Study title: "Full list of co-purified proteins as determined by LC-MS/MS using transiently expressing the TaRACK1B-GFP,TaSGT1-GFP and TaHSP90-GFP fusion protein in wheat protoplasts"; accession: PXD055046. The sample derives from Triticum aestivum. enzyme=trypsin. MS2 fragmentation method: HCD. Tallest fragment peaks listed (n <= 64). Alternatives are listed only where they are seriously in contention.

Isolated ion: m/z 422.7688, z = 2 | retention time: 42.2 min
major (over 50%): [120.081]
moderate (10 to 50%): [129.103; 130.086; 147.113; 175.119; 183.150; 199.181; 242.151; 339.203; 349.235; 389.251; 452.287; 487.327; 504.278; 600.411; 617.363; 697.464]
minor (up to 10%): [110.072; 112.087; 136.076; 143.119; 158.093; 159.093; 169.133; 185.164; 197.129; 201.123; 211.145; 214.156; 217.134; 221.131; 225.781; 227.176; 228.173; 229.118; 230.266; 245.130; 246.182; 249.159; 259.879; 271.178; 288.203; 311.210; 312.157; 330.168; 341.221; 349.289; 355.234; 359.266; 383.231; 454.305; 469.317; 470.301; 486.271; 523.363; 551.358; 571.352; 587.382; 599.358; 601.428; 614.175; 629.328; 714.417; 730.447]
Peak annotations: 120.081 [Imm-F]; 129.103 [y1-H2O]; 130.086 [y1-NH3]; 147.113 [y1]; 183.150 [int. PL-CO]; 211.145 [int. PL]; 214.156 [int. LQ-CO]; 217.134 [a2]; 228.173 [y2-H2O]; 242.151 [int. LQ]; 245.130 [b2]; 246.182 [y2]; 339.203 [int. PLQ]; 341.221 [int. QLV]; 349.235 [y6^2]; 355.234 [int. LQL]; 359.266 [y3]; 452.287 [int. PLQL]; 454.305 [int. LQLV]; 469.317 [y4-H2O]; 470.301 [y4-NH3]; 486.271 [b4]; 487.327 [y4]; 551.358 [int. PLQLV]; 599.358 [b5]; 600.411 [y5]; 697.464 [y6]
Best match: FPLQLVK - 99%
PTMs: none | Molecular formula: C42H69N9O9 | Calculated monoisotopic mass: 843.5218 Da | Error: +1.4 ppm | Intensity explained: 68% | Bond coverage: 6 of 6 | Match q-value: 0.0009 | Order taken from the database: none